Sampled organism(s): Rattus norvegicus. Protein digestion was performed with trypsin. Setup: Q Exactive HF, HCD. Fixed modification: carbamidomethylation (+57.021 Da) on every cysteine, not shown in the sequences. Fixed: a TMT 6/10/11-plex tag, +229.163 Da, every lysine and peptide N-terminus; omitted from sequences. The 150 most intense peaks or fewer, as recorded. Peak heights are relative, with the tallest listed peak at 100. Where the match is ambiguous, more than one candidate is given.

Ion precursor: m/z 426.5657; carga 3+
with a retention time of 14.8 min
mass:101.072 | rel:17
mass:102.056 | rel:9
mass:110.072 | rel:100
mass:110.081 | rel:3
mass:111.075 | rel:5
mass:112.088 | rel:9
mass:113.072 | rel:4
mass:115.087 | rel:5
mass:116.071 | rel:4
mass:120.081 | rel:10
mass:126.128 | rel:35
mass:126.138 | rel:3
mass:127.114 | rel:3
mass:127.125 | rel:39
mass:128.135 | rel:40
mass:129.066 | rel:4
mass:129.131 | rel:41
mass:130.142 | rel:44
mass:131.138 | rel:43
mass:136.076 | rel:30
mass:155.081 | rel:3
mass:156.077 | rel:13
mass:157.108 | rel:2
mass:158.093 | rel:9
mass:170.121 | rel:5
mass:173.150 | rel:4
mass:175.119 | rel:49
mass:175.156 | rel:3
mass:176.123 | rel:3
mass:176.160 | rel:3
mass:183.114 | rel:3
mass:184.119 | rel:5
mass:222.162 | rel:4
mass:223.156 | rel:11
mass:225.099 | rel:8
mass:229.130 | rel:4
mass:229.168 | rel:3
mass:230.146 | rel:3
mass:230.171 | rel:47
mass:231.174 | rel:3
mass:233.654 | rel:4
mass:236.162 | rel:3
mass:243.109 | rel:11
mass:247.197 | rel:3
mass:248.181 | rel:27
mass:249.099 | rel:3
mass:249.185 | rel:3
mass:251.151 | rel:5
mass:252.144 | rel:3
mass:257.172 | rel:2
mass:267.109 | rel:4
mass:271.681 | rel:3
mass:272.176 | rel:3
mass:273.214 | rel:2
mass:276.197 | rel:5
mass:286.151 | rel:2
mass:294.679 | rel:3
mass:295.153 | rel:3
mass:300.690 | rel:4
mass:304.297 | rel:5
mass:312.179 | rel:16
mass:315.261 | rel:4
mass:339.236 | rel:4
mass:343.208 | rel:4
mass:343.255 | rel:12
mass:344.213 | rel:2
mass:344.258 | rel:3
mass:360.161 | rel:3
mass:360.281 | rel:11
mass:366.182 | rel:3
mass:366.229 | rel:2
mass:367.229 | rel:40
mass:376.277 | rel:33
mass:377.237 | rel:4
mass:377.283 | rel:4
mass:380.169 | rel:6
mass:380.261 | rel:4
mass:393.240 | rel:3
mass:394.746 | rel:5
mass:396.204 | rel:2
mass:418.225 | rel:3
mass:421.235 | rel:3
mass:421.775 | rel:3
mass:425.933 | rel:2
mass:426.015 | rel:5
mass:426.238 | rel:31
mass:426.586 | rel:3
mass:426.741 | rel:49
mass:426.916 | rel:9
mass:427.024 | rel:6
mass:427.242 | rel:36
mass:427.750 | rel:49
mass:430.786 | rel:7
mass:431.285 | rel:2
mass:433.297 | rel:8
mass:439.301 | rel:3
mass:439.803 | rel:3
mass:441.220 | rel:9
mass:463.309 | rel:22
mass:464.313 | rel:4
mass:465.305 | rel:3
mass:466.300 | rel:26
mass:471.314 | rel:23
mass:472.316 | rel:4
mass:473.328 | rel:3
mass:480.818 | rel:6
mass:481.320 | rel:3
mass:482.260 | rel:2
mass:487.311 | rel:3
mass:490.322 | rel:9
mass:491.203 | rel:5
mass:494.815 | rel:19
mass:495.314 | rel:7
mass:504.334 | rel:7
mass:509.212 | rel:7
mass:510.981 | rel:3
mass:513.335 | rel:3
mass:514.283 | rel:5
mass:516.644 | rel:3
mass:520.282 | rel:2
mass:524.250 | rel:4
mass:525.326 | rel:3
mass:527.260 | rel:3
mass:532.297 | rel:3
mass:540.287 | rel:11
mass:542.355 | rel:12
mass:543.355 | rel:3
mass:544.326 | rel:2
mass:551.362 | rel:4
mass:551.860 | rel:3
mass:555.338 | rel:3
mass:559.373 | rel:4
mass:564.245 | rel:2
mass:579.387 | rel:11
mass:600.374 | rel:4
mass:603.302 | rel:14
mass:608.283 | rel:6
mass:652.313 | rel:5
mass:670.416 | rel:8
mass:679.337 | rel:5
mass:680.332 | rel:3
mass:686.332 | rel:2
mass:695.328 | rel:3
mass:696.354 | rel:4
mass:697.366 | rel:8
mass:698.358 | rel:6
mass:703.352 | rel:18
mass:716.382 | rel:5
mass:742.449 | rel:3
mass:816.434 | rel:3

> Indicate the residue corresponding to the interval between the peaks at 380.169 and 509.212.
A residue mass of 129.043, that of glutamate (E), matches the observed gap of 129.043.

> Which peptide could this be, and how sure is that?
LQAQVEHSH, probability 99%

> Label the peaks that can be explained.
110.072 = imm(H) | 230.171 = intact tag | 130.142 = reporter | 131.138 = reporter | 129.131 = reporter | 128.135 = reporter | 127.125 = reporter | 126.128 = reporter | 471.314 = b2 | 101.072 = imm(Q) | 156.077 = y1 | 343.255 = b1 | 542.355 = b3 | 243.109 = y2 | 102.056 = imm(E) | 225.099 = y2-H2O | 670.416 = b4 | 509.212 = y4 | 608.283 = y5 | 380.169 = y3 | 111.075 = imm(H) 13C | 491.203 = y4-H2O | 315.261 = a1 | 472.316 = b2 13C | 344.258 = b1 13C | 231.174 = intact tag 13C | 543.355 = b3 13C | 360.161 = y6-NH3^2+ | 366.182 = internal VEH | 525.326 = b3-NH3

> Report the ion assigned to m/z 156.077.
m/z 156.077 is y1: the last residue (H), charge 1+.

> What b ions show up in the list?
b1, b2, b3 and b4.

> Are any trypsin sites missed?
No.